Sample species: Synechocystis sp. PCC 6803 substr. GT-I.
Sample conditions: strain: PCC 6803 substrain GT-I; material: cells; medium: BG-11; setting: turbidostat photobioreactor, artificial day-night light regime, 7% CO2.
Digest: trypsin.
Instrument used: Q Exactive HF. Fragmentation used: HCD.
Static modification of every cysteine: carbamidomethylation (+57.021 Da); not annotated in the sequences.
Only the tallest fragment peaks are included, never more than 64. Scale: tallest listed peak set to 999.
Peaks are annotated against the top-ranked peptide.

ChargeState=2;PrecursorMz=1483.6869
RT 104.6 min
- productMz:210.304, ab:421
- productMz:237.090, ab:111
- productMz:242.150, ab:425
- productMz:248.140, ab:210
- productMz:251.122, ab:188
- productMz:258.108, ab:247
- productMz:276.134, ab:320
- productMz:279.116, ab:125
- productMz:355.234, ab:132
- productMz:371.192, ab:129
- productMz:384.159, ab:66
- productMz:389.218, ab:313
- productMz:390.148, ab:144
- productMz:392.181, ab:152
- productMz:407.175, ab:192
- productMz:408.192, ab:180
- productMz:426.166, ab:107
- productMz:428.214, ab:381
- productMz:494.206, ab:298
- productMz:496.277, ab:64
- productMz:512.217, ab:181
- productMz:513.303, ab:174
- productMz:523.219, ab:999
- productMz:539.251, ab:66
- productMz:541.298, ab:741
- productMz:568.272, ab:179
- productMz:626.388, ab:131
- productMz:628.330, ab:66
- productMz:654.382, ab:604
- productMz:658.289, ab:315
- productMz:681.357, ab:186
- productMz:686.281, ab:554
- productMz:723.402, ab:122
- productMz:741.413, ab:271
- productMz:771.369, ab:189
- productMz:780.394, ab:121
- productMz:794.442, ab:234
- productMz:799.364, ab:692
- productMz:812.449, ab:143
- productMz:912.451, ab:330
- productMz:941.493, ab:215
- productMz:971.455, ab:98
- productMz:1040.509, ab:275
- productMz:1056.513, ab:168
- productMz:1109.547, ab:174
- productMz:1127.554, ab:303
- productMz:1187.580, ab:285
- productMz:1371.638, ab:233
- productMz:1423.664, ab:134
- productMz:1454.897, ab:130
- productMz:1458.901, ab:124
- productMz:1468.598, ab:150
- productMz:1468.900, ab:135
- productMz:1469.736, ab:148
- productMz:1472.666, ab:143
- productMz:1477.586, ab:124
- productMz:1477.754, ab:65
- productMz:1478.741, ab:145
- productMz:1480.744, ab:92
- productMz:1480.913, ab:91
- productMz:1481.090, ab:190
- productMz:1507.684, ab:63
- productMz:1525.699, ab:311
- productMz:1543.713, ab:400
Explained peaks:
- y2, 237.090
- y3, 384.159
- y4, 512.217
- y11, 1423.664
- b3, 258.108
- b4, 371.192
- b5, 428.214
- b6, 541.298
- b7, 654.382
- b8, 741.413
- b9, 812.449
- b10, 941.493
- b11, 1056.513
- b12, 1127.554
- b14, 1371.638
- b15, 1472.666
- b16, 1543.713
- y4-H2O, 494.206
- b8-H2O, 723.402
- b9-H2O, 794.442
- b12-H2O, 1109.547
- b16-H2O, 1525.699
- a6, 513.303
- a7, 626.388
- int ALG, 242.150
- int IIQ, 355.234
- int IQF, 389.218
- int DYI, 392.181
- int QFM, 407.175
- int PYF, 408.192
- int YFD, 426.166
- int PYFD, 523.219
- int FDYI, 539.251
- int PYFDY, 686.281
- int PYFDYI, 799.364
Candidate: DAALGLLSAEDAN(+0.98)ETAPYFDYIIQFMS
Match probability: 0.95
Other contenders: none
Calculated mass: 2965.3579 Da; Protein match: Allophycocyanin subunit alpha-B (apcD, P72870); Location: 135-161